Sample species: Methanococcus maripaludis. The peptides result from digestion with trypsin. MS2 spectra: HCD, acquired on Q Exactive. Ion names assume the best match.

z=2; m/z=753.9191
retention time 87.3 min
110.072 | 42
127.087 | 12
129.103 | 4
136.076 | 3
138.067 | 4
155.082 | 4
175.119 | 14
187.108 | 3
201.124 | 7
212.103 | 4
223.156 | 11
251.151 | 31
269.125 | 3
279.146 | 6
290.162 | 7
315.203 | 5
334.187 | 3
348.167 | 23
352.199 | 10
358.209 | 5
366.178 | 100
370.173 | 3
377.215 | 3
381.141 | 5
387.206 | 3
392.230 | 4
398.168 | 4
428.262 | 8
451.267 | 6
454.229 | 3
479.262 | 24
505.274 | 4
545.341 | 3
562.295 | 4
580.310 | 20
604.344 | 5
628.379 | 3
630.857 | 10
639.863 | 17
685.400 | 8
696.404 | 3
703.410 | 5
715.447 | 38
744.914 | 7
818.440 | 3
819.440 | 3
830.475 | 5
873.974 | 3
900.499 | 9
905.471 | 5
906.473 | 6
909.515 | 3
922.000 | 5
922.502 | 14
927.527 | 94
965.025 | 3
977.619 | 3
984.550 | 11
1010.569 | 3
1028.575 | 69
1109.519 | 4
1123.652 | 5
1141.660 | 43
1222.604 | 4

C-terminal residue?
R, that is, arginine.

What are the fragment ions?
- immonium H, 110.07
- y(1), 175.12
- a(2), 201.12
- int. IH-CO, 223.16
- int. IH, 251.15
- int. HLT-H2O, 334.19
- b(3)-H2O, 348.17
- int. HLT, 352.20
- b(3), 366.18
- a(4), 451.27
- b(4), 479.26
- y(5), 545.34
- b(5)-H2O, 562.30
- b(5), 580.31
- y(12)-H2O²⁺, 630.86
- y(12)²⁺, 639.86
- y(13)²⁺, 696.40
- y(7), 715.45
- p-H2O²⁺, 744.91
- y(8), 830.48
- y(9)-H2O, 909.52
- y(9), 927.53
- y(10)-H2O, 1010.57
- y(10), 1028.58
- y(11)-H2O, 1123.65
- y(11), 1141.66

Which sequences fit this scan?
DIHLTPDGILSGLR
Certainty: near certain, 99%
Close rivals: n/a

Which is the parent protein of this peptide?
Phosphoglucosamine mutase (glmM, Q6LYB4), residues 323 to 336.

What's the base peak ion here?
The ion b(3) accounts for m/z 366.178: the first 3 residues (DIH), charge 1+.

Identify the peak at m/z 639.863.
mz=639.863; ion=y(12)²⁺; description=the last 12 residues (HLTPDGILSGLR), charge 2+

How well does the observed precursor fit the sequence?
A theoretical m/z of 753.9174 puts the error at +2.3 ppm.